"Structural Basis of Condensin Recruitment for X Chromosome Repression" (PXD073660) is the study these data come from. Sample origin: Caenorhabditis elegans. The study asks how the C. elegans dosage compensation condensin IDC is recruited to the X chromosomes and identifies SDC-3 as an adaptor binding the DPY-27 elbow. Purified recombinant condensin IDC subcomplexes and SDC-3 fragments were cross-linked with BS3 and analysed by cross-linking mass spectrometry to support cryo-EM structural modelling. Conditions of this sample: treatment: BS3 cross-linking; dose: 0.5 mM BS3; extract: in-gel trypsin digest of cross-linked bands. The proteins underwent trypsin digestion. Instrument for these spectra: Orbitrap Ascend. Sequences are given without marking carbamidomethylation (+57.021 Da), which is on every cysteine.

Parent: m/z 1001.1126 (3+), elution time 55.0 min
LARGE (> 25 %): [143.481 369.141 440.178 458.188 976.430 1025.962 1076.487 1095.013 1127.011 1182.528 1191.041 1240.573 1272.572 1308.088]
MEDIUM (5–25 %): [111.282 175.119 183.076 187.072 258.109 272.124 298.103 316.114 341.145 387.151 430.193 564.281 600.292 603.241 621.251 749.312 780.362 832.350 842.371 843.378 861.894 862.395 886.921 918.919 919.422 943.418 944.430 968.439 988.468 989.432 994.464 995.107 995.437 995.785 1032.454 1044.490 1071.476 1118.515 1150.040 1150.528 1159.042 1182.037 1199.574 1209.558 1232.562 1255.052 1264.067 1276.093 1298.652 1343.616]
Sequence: EADAAYQTTVDNYNM[+15.9949]VKQTYDELM[+15.9949]R
Match probability: 99%
PTMs: oxidation on M15 and oxidation on M24; Chemical formula: C126H193N33O48S2; Theoretical neutral mass: 3000.3117 Da; Explained intensity: 81%; Backbone bonds with an ion: 18 of 24; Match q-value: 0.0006; Order not shown by the fragments: E1-D3, N14-M15, Y20-D21, E22-M24
Assignments:
| m/z | ion |
|---|---|
| 175.12 | y1 |
| 183.08 | b2-H2O |
| 187.07 | internal-AD |
| 258.11 | internal-ADA |
| 298.10 | b3-H2O |
| 316.11 | b3 |
| 369.14 | b4-H2O |
| 387.15 | b4 |
| 430.19 | a5 |
| 440.18 | b5-H2O |
| 458.19 | b5 |
| 564.28 | y4 |
| 600.29 | y9²⁺ |
| 603.24 | b6-H2O |
| 621.25 | b6 |
| 749.31 | b7 |
| 780.36 | y12²⁺ |
| 832.35 | b8-H2O |
| 842.37 | y6 |
| 861.89 | y13²⁺ |
| 862.40 | y13²⁺ M+1 |
| 886.92 | y14-CH4SO²⁺ |
| 918.92 | y14²⁺ |
| 919.42 | y14²⁺ M+1 |
| 943.42 | y7 |
| 944.43 | y15-CH4SO²⁺ |
| 976.43 | y15²⁺ |
| 995.11 | prec-H2O³⁺ |
| 995.44 | prec-NH3³⁺ |
| 1025.96 | y16²⁺ |
| 1032.45 | b10-H2O |
| 1044.49 | y17-CH4SO²⁺ |
| 1071.48 | y8 |
| 1076.49 | y17²⁺ |
| 1095.01 | y18-CH4SO²⁺ |
| 1127.01 | y18²⁺ |
| 1159.04 | y19-CH4SO²⁺ |
| 1182.04 | y19-H2O²⁺ |
| 1191.04 | y19²⁺ |
| 1199.57 | y9 |
| 1240.57 | y20-CH4SO²⁺ |
| 1264.07 | y20-NH3²⁺ |
| 1272.57 | y20²⁺ |
| 1276.09 | y21-CH4SO²⁺ |
| 1298.65 | y10 |
| 1308.09 | y21²⁺ |
| 1343.62 | y22²⁺ |